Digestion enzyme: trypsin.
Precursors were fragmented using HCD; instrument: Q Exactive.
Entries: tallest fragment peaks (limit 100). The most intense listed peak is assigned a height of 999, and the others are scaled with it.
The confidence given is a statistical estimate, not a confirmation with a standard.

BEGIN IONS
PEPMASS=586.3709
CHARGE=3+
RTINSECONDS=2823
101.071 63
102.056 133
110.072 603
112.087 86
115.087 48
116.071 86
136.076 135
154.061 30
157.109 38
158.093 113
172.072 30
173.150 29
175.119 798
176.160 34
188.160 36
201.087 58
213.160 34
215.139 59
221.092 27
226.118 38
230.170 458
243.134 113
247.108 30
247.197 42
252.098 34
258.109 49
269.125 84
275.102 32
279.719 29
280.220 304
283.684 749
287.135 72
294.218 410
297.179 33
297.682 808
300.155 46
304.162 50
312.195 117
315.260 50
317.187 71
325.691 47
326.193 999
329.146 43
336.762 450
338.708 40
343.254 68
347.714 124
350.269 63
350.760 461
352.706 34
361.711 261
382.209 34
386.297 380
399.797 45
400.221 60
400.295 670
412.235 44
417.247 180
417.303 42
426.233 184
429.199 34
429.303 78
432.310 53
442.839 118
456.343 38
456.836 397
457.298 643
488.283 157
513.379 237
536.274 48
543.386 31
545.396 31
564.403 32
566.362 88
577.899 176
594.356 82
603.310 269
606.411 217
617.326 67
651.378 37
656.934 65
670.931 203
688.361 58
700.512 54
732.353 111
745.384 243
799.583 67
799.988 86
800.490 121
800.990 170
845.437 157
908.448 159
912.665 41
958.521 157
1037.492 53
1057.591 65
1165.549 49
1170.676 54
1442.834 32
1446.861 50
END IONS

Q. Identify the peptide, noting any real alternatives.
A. (+229.16)-K(+229.16)LVILEGELER - firm, 99%

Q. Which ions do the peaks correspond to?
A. 175.119 is y1; 304.162 is y2; 417.247 is y3; 603.310 is y5; 732.353 is y6; 845.437 is y7; 958.521 is y8; 1057.591 is y9; 1170.676 is y10; 294.218 is b1²⁺; 700.512 is b2; 350.760 is b2²⁺; 799.583 is b3; 400.295 is b3²⁺; 912.665 is b4; 456.836 is b4²⁺; 513.379 is b5²⁺; 577.899 is b6²⁺; 606.411 is b7²⁺; 670.931 is b8²⁺; 157.109 is y1-H2O; 158.093 is y1-NH3; 287.135 is y2-NH3; 400.221 is y3-NH3; 300.155 is internal LEG; 429.199 is internal LEGE; 102.056 is imm E; 112.087 is imm R-NH3; 230.170 is cleaved tag
Likely also present: (+229.16)-IGGHGAEYGAEALER (3+), giving 457.298 is b3; 488.283 is y4; 594.356 is b4; 617.326 is y5; 651.378 is b5; 688.361 is y6; 745.384 is y7; 908.448 is y8; 1037.492 is y9; 1165.549 is y11